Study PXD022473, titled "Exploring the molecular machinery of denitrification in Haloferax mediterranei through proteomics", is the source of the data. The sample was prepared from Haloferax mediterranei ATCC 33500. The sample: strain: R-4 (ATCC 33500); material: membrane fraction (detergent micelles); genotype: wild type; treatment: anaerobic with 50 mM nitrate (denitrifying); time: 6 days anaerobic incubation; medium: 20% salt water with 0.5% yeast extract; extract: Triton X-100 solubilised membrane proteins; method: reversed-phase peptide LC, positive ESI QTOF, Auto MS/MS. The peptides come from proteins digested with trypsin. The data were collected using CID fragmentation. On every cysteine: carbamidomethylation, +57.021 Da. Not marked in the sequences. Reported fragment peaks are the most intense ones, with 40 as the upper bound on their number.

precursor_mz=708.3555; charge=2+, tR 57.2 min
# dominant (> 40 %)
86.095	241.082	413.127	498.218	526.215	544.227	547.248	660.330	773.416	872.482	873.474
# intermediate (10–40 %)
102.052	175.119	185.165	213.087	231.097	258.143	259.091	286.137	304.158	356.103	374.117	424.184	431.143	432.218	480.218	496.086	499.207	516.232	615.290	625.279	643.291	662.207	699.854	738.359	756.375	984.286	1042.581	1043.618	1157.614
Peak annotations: y1 +R at 175.119, y2 +E at 304.158, y3 +Q at 432.218, y4 +D at 547.248, y5 +I at 660.330, y6 +L at 773.416, y7 +V at 872.482, y9 +GI at 1042.581, y10 +D at 1157.614, b2 +EE at 259.091, b3 +D at 374.117, b4 +G at 431.143, b5 +I at 544.227, b6 +V at 643.291, b7 +L at 756.375, b2-H2O at 241.082, b3-H2O at 356.103, b4-H2O at 413.127, b5-H2O at 526.215, b6-H2O at 625.279, b7-H2O at 738.359, a2 at 231.097, a5 at 516.232, int DGI at 286.137, Imm-L/I at 86.095
Match: EEDGIVLIDQER (confidence 99%)
Modifications: none
Chemical formula: C59H98N16O24
Theoretical neutral mass: 1414.6940 Da
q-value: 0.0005
Protein match: Respiratory nitrate reductase subunit beta (narH, I3R9M8)
Protein positions: 169-180
Protein's organism: Haloferax mediterranei
Neutral mass: 1414.696 Da